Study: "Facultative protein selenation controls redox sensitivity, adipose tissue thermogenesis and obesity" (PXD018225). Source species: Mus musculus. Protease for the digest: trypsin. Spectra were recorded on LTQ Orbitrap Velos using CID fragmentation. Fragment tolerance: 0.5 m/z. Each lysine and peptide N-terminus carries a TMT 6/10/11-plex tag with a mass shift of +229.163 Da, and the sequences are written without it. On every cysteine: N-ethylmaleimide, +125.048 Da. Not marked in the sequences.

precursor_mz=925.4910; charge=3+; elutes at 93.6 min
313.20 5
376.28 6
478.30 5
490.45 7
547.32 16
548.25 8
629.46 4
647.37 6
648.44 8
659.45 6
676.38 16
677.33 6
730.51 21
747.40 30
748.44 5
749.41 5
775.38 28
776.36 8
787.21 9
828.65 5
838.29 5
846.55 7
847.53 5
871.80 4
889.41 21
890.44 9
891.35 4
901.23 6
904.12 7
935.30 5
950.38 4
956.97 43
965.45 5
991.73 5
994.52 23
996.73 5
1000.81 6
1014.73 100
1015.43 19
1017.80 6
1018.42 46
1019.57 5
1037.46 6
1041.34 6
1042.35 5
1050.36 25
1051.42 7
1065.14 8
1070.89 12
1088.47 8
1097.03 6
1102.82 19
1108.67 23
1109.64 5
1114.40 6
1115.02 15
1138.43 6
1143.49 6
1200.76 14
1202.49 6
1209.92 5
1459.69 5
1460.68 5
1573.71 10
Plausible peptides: {"TFPTVNPSTGEVICQVAEGNK": "almost certain, 99%"}
Mods: only the fixed ones | Elemental formula: C116[13C]8H198N28[15N]2O39S | Mass error: +5.4 ppm | Explained intensity: 47% | Bonds covered: 9 of 20 | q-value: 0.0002 | From protein: Aldehyde dehydrogenase, mitochondrial (Aldh2, P47738) | Position in protein: 55-75 | Organism: Mus musculus | Neutral mass: 2773.451 Da
Peak labels:
mz,ion
376.28,y1+
547.32,y3+
747.40,y5+
846.55,y6+
1202.49,y8+
478.30,b2+
775.38,b5+
889.41,b6+
1459.69,b12+
730.51,b12++
787.21,b13++
1014.73,b16++
1115.02,b18++
648.44,a4+
676.38,y4+ or b4+
1050.36,y17++ or b17++
548.25,y3+ isotope
748.44,y5+ isotope
776.36,b5+ isotope
890.44,b6+ isotope
1460.68,b12+ isotope